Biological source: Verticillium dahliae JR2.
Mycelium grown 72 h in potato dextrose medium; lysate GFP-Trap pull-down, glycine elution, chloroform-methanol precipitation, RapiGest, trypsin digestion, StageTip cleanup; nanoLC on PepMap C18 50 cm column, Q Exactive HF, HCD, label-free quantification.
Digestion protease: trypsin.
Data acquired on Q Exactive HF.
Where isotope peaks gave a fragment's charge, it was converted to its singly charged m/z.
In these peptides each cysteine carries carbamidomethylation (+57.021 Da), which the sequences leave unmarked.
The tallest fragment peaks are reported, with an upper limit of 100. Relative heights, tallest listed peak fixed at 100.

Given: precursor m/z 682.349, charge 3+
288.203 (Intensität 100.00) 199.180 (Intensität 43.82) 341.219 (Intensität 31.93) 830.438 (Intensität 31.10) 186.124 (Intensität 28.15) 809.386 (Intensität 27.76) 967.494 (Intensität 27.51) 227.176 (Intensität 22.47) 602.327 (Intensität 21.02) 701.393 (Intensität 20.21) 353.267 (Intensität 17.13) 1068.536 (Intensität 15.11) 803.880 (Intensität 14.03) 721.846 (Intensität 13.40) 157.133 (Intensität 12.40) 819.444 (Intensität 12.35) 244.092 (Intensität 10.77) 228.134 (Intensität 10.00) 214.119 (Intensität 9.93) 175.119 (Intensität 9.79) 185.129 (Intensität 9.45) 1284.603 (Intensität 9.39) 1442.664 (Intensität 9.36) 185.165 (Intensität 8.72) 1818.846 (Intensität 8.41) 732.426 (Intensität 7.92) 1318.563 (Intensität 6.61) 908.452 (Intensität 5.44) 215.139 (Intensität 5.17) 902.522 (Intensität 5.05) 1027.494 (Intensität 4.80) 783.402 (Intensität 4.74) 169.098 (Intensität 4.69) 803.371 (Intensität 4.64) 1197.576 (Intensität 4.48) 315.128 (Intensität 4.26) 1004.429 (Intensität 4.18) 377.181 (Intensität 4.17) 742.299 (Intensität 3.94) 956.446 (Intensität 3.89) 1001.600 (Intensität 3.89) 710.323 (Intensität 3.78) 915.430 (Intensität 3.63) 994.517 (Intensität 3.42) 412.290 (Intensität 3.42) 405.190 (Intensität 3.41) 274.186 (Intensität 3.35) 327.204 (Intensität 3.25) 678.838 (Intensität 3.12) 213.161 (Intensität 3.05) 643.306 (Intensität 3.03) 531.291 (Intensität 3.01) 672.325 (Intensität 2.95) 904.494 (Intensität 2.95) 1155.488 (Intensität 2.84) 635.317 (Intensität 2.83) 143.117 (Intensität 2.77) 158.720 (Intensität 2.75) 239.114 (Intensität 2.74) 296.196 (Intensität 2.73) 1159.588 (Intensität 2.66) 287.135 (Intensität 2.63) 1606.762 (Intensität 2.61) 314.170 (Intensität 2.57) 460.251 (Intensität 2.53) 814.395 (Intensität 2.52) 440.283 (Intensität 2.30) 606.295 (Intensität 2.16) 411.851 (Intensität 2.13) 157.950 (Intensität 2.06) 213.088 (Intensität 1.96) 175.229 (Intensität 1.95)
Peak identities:
- y2, 288.20
- a2, 199.18
- b3, 341.22
- y8, 830.44
- internal NV-CO, 186.12
- y9, 967.49
- b2, 227.18
- y6, 602.33
- y7, 701.39
- y10, 1068.54
- y14++, 721.85
- internal AGD, 244.09
- internal LN, 228.13
- internal NV, 214.12
- y1, 175.12
- y12, 1284.60
- y14, 1442.66
- y17, 1818.85
- y15++, 803.37
- y11, 1197.58
- internal AAGD, 315.13
- internal NVY, 377.18
- a4, 412.29
- internal LNV, 327.20
- y5, 531.29
- internal TH, 239.11
- y4, 460.25
- b4, 440.28
Best match: LLNVYSASETHEVAAGDIR (prob. 99%)
Molecular formula: C88H141N25O31 | Calculated monoisotopic mass: 2044.0225 Da | Bonds covered: 15 of 18 | Measured neutral mass: 2044.025 Da | Residues whose order the peaks leave open: S6-A7, G16-D17